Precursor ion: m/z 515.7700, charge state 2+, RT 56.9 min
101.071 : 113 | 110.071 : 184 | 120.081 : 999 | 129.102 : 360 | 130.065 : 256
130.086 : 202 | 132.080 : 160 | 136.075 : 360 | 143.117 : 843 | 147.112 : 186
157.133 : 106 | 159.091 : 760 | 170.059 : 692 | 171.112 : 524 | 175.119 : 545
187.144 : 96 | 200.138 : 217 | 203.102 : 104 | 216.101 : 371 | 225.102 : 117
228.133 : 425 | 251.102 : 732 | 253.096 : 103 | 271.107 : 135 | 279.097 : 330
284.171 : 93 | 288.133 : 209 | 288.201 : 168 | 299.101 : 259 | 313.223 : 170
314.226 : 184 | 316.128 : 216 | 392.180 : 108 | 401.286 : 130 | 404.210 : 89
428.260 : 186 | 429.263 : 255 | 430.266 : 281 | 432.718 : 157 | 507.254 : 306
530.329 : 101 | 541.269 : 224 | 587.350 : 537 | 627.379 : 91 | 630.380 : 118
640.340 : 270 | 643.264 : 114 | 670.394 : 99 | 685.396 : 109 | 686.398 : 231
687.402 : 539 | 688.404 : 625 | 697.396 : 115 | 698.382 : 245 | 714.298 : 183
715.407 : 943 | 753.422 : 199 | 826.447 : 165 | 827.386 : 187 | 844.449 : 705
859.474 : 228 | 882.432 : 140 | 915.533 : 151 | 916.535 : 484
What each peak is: 101.071 = immonium Q, 159.091 = immonium W, 175.119 = y1, 288.133 = a2, 288.201 = y2, 316.128 = b2, 401.286 = y3, 507.254 = prec-NH3++, 530.329 = y4, 587.350 = y5, 697.396 = y6-H2O, 698.382 = y6-NH3, 715.407 = y6, 826.447 = y7-H2O, 844.449 = y7
Putative peptide: WEQGELLR
Assignment confidence: near certain, 99%
PTMs: none | Monoisotopic mass: 1029.5243 Da | Precursor mass error: +1.1 ppm | Cleavages seen: 7 of 7 | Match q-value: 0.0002 | Observed mass: 1029.525 Da

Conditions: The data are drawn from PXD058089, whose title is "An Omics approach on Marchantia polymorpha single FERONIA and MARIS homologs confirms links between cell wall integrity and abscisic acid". Source organism: Marchantia polymorpha. Sample details: run type: fraction series; material: thallus with rhizoids; pooled conditions: Tak-1, Tak-2, Mpfer-1, Mpmri-1; extract: strong cation exchange fractionation; fraction: SCX fraction 8. The protease used was trypsin. Spectra were acquired by HCD fragmentation; the instrument was Q Exactive Plus.